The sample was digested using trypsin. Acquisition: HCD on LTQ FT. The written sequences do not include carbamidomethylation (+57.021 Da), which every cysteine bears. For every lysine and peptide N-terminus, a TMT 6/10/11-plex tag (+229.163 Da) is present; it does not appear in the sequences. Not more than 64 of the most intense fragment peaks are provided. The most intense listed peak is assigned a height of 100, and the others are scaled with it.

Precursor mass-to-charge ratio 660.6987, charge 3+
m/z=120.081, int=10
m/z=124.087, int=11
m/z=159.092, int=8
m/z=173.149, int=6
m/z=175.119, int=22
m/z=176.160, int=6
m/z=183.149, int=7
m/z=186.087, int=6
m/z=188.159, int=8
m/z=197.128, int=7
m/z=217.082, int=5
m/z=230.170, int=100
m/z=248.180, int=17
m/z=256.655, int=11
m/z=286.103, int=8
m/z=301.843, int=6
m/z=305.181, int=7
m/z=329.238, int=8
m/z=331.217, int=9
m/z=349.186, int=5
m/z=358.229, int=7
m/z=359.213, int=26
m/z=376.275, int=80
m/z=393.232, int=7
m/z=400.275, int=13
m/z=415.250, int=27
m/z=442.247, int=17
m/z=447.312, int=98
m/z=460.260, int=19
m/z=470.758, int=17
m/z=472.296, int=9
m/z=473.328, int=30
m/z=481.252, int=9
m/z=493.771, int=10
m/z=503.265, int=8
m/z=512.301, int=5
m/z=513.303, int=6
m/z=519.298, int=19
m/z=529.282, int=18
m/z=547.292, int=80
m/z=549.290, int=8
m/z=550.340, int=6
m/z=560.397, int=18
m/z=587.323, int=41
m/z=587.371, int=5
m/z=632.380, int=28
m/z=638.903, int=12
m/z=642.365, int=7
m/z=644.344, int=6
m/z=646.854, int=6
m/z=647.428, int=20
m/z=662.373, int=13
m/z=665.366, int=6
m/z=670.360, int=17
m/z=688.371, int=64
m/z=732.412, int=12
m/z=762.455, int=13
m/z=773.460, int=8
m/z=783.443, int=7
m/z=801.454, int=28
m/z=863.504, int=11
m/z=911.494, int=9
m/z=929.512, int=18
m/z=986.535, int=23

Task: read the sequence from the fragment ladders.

The neutral mass of the precursor (m/z 660.6987, 3+) is 1979.074 Da.

Start at 19.018 (water plus a proton) and follow the y series from the C-terminus:
y1 376.275: +357.257 = K(+229.16)
y2 447.312: +71.037 = A
y3 560.397: +113.085 = L/I
y4 647.428: +87.031 = S
y5 762.455: +115.027 = D
y6 863.504: +101.049 = T
End of the y ladder to MH+: 1116.58 = a gap of unknown composition

b ladder as read from the N-terminus, with a proton (1.007) as the base:
b1 359.213: +358.206 = E with the terminal +229.16
b2 472.296: +113.083 = L/I
b3 587.323: +115.027 = D
b4 688.371: +101.048 = T
b5 801.454: +113.083 = L/I
b6 929.512: +128.058 = Q
b7 986.535: +57.023 = G

Between the cleavages of b 986.535 and y 863.504, by the precursor mass: 131.05 = M

EIDTLQGMTDSLAK, calculated mass 1979.065 Da, is the peptide that was matched. Caveat: nothing in these steps tells L from I.

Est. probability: 99%
Annotated peaks: {"186.087": "internal QG", "217.082": "internal DT", "230.170": "tag ion", "331.217": "a1", "359.213": "b1", "376.275": "y1", "447.312": "y2", "472.296": "b2", "560.397": "y3", "587.323": "b3", "646.854": "y10^2", "647.428": "y4", "670.360": "b4-H2O", "688.371": "b4", "762.455": "y5", "773.460": "a5", "783.443": "b5-H2O", "801.454": "b5", "863.504": "y6", "911.494": "b6-H2O", "929.512": "b6", "986.535": "b7"}